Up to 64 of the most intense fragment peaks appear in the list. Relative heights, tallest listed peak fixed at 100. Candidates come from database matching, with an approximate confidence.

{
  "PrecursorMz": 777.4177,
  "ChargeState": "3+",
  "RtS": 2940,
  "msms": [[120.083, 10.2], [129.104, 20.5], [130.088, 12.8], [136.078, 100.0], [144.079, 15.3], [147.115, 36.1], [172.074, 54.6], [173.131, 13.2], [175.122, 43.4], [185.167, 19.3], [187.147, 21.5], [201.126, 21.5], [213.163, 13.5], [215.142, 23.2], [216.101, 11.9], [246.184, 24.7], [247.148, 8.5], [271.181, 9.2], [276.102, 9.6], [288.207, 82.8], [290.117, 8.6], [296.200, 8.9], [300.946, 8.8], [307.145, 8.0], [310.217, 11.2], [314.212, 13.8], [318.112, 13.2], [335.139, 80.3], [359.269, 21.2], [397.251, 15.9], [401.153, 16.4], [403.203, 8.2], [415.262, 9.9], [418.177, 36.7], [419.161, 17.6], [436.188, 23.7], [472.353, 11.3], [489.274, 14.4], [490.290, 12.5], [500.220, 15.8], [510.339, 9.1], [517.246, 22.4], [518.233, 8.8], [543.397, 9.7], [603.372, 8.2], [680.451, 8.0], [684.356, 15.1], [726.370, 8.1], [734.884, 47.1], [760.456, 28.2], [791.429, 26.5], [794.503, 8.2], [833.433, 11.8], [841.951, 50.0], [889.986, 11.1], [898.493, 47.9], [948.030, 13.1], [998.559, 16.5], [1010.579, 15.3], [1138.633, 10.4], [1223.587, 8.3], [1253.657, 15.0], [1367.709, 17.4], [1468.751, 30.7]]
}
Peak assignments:
y1 147.115
y2 246.184
y3 359.269
y4 472.353
y5 543.397
y6 680.451
y7 794.503
y9 1010.579
y10 1138.633
y11 1253.657
y12 1367.709
y12++ 684.356
y13 1468.751
y13++ 734.884
y14++ 791.429
y15++ 841.951
y16++ 898.493
y17++ 948.030
y18++ 998.559
b2 172.074
b3 335.139
b4 436.188
y1-H2O 129.104
y1-NH3 130.088
y13-NH3++ 726.370
y15-NH3++ 833.433
y16-NH3++ 889.986
b3-NH3 318.112
b4-H2O 418.177
b4-NH3 419.161
b5-H2O 517.246
b5-NH3 518.233
a2 144.079
a3 307.145
int TV-CO 173.131
int VI-CO 185.167
int IT-CO 187.147
int TV 201.126
int VI 213.163
int IT 215.142
int TN 216.101
int TVI-H2O 296.200
int TVI 314.212
int TVIT 415.262
Y immonium 136.078
Plausible peptides: {"NGYTVITITNDQSENHALLVK": 0.99}
Modifications: none; Mass error: +17.1 ppm; Intensity explained: 76%; Protein's organism: Carnobacterium maltaromaticum; Measured neutral mass: 2329.231 Da; Residues the ladder does not order: N1-G2, S13-E14

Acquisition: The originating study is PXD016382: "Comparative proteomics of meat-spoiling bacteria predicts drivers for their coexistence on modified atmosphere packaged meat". Conditions of this sample: material: bacterial cells; medium: meat simulation medium; time: exponential growth phase. The peptides come from proteins digested with trypsin. Fragmentation: HCD; instrument: Q Exactive HF-X.